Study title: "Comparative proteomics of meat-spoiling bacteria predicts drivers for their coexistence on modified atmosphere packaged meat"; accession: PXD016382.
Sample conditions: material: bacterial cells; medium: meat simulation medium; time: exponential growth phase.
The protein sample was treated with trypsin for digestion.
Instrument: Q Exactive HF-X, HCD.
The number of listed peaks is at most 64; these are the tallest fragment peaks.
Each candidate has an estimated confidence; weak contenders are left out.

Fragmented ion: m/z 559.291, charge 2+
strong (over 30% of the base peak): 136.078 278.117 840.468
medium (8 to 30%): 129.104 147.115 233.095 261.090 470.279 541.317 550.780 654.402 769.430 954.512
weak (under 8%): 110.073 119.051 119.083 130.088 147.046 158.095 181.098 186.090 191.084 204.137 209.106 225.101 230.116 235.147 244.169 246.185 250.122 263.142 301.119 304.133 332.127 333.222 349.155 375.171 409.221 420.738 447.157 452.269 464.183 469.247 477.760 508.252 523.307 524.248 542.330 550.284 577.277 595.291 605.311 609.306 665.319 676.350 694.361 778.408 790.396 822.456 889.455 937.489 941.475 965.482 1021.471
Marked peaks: 136.08 immonium Y | 278.12 b2 | 840.47 y8 | 541.32 y5 | 769.43 y7 | 654.40 y6 | 954.51 y9 | 261.09 b2-NH3 | 470.28 y4 | 147.12 y1 | 129.10 y1-H2O | 550.78 precursor-NH3++ | 477.76 y9++ | 250.12 a2 | 447.16 b4-NH3 | 130.09 y1-NH3 | 110.07 immonium H | 349.16 b3 | 186.09 int. NA | 464.18 b4 | 420.74 y8++ | 937.49 y9-NH3 | 158.10 int. NA-CO | 301.12 int. NAD | 822.46 y8-H2O | 469.25 y9-NH3++ | 246.19 y2 | 209.11 int. AH | 332.13 b3-NH3 | 452.27 y4-H2O | 225.10 int. HS | 550.28 precursor-H2O++ | 523.31 y5-H2O
Best candidate: YNADIAHSVK (prob. 99%)
Mods: none
Molecular formula: C49H76N14O16
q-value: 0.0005
Organism: Leuconostoc gelidum
Precursor neutral mass: 1116.567 Da
Cleavage: one end was not made by the enzyme
Residues the ladder does not order: H7-S8